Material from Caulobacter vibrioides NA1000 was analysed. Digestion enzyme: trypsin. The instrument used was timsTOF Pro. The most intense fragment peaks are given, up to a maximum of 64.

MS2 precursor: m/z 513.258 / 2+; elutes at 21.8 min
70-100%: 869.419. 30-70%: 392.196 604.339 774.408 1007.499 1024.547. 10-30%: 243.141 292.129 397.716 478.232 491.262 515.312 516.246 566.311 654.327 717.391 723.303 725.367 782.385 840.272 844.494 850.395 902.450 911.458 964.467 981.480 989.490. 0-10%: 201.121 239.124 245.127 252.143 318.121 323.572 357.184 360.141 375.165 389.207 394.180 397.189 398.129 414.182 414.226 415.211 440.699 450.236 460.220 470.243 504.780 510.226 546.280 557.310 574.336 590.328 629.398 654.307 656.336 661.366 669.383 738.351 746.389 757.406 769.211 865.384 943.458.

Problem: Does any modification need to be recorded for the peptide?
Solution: Nope.

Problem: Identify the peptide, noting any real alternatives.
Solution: GVSGAYVMNK - firm

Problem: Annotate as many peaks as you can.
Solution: 292.13: internal GAY, 392.20: y3, 394.18: internal YVM, 491.26: y4, 654.33: y5, 725.37: y6, 782.39: y7, 869.42: y8